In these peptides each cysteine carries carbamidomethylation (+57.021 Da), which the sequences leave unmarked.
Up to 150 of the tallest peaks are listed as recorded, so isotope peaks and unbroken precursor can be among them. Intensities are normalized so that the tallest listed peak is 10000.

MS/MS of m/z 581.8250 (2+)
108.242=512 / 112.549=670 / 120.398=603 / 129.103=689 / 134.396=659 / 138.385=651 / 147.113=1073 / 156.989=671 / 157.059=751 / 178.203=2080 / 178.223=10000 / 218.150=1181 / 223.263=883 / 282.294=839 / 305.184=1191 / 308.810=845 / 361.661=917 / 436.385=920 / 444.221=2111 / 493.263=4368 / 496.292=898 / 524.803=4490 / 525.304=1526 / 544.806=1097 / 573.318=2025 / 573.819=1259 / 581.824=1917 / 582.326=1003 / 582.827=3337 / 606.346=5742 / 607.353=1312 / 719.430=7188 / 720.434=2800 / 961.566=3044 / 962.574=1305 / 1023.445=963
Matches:
1. NSK(+114.04)LLSTSAK, probability 99%
Mods: a diglycine remnant of ubiquitin on K3
Elemental formula: C48H87N15O18
Bond coverage: 8 of 9
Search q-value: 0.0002
Protein match: Ubiquitin-conjugating enzyme E2 E1 (UBE2E1, P51965)
Position in protein: 41-50
Residues whose order the peaks leave open: S6-T7
Matched peaks:
147.113,y(1) +K
218.150,y(2) +A
305.184,y(3) +S
493.263,y(5) +ST
606.346,y(6) +L
719.430,y(7) +L
961.566,y(8) +K(+114.04)
524.803,y(9) 2+ +S
444.221,b(3) +NSK(+114.04)
129.103,y(1)-H2O
573.318,parent-NH3 2+
581.824,parent 2+
525.304,y(9) 2+ iso1
573.819,parent-NH3 2+ iso1
582.326,parent 2+ iso1
607.353,y(6) iso1
720.434,y(7) iso1
962.574,y(8) iso1

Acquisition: Derived from Homo sapiens. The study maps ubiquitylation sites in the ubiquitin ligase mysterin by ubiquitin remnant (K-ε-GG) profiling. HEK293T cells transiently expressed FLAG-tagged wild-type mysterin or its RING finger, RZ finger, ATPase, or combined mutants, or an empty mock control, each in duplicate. Experimental condition: strain: HEK293T; material: cells; extract: K-ε-GG ubiquitin remnant peptide enrichment. Proteolysis was carried out with trypsin. Fragment spectra were generated by HCD and measured on Orbitrap Fusion Lumos.